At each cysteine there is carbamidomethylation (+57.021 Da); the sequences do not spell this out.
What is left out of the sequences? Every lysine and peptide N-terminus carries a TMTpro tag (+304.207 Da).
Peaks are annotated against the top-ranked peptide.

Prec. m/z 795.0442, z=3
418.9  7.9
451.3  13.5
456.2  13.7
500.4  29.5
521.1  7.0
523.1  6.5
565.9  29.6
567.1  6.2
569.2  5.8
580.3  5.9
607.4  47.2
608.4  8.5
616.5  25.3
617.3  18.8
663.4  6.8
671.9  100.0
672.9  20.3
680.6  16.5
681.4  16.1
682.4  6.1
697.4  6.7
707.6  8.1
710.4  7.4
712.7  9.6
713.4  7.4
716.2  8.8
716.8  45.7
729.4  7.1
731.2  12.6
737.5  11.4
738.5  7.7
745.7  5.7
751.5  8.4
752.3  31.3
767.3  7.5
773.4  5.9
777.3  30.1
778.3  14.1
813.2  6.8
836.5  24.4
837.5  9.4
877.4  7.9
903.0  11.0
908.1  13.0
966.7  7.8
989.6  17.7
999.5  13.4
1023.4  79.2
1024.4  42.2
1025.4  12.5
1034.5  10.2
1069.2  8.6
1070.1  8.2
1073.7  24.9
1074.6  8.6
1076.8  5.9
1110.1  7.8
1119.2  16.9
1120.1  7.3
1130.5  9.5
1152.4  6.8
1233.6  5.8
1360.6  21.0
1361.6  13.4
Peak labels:
y4: 569.2
y6 +DE: 813.2
y8 +PI: 1023.4
y9 +E: 1152.4
b4: 737.5
b5 +V: 836.5
b6 +Y: 999.5
b6(2+): 500.4
b7 +M: 1130.5
b7(2+): 565.9
b8(2+) +T: 616.5
b9 +E: 1360.6
b10(2+) +P: 729.4
b13(2+) +IDE: 908.1
b14(2+) +Y: 989.6
b16(2+) +CV: 1119.2
b8-H2O(2+): 607.4
b9-H2O(2+): 671.9
b16-H2O(2+): 1110.1
b5 isotope: 837.5
y8 isotope: 1024.4
b9 isotope: 1361.6
Candidate: GFEVVYMTEPIDEYCVQ - 0.99
Theoretical neutral mass: 2382.1084 Da; Precursor mass error: +1.0 ppm; Matched intensity: 52%; Cleavage: one end was not made by the enzyme

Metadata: The sample comes from Homo sapiens. Recorded for this sample: material: retina (macular punch inferior to fovea); mixed in multiplex: post-mortem interval 12 h and 18 h, 7 donors; fraction: high pH fraction 21% acetonitrile. Protease used: trypsin. Peptides were fragmented with CID and the spectra were recorded on Orbitrap Eclipse. Fragment m/z values are accurate only to about 0.5.